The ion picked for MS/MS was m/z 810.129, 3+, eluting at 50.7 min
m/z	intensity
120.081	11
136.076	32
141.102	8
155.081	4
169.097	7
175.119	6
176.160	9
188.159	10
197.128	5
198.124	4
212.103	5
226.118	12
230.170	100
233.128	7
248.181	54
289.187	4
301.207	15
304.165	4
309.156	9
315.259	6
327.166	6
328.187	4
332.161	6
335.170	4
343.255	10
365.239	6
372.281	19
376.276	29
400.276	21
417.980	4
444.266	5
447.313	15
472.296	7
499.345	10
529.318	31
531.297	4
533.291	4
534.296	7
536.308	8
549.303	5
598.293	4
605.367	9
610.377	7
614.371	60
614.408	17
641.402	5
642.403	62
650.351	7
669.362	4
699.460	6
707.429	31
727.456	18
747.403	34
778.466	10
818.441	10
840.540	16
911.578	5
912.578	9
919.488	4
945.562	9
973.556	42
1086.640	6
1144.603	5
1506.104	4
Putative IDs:
* [TMT6plex]-LEGIPAYIVVPQTAPNC[Carbamidomethyl]K[TMT6plex] (confident, 99%)
Modified residues: a TMT 6/10/11-plex tag on the N-terminus, carbamidomethylation on C17 and a TMT 6/10/11-plex tag on K18; Formula: C105[13C]8H184N24[15N]2O30S; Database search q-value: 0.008; Organism: Rattus norvegicus; Neutral mass: 2427.365 Da
Fragment matches: [(136.076, "imm. Y"), (230.170, "tag ion"), (309.156, "PQT-H2O internal"), (315.259, "a1"), (327.166, "PQT internal"), (332.161, "PAY internal"), (343.255, "b1"), (376.276, "y1"), (472.296, "b2"), (529.318, "b3"), (536.308, "y2"), (614.408, "a4"), (642.403, "b4"), (650.351, "y3"), (747.403, "y4"), (818.441, "y5"), (919.488, "y6"), (945.562, "a7"), (973.556, "b7"), (1086.640, "b8"), (1144.603, "y8")]

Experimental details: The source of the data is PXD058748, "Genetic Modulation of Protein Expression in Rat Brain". Species of origin: Rattus norvegicus. Recorded for this sample: material: whole brain. Proteins were subjected to digestion with trypsin. The mass spectrometer used was Orbitrap Fusion, with HCD as the fragmentation method.